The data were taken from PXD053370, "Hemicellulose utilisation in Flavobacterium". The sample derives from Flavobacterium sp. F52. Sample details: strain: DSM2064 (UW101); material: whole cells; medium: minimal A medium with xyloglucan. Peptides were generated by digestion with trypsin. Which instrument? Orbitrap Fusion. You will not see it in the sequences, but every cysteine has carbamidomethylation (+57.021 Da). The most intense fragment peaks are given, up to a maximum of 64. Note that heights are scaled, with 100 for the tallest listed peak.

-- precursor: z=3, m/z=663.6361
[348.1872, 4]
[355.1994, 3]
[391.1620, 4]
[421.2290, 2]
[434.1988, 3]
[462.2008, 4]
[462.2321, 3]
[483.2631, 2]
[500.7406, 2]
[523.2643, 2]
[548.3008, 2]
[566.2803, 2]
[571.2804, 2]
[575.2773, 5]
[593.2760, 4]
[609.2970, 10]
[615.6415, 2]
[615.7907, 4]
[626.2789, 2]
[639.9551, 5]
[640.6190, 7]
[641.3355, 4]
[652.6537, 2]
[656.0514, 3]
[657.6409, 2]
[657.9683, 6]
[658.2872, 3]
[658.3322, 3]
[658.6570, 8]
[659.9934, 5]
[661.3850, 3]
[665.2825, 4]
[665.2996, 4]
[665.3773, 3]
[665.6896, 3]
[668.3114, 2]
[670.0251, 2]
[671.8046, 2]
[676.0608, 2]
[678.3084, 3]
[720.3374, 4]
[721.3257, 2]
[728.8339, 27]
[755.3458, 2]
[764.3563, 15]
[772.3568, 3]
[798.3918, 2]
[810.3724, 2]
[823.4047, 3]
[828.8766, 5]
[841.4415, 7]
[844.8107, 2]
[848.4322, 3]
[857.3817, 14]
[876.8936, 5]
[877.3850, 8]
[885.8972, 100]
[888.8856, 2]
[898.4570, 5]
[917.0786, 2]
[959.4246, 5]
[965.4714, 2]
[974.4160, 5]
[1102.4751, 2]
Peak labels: 885.90: y16++ | 728.83: y12++ | 857.38: y15++ | 609.30: y5 | 877.39: y16-NH3++ | 657.97: prec-NH3+++ | 876.89: y16-H2O++ | 974.42: y8 | 639.96: y17+++ | 959.42: y17++ | 828.88: y14++ | 720.34: y12-NH3++ | 391.16: int FGGE | 615.79: y10++ | 348.19: y3 | 462.20: b5 | 772.36: y6 | 434.20: a5 | 462.23: y4 | 355.20: int PEK | 1102.48: y9 | 671.80: y11-NH3++ | 755.35: y6-NH3 | 657.64: prec-H2O+++
Top candidate: AFGGEAPEKQDSYFNNSK - 0.99
Modified residues: none; Chemical formula: C87H125N23O31; Calculated mass: 1987.8912 Da; Mass error: -2.4 ppm; Intensity explained: 63%; Cleavages seen: 13 of 17; Precursor neutral mass: 1987.886 Da; Order taken from the database: P7-E8, D11-S12, N16-K18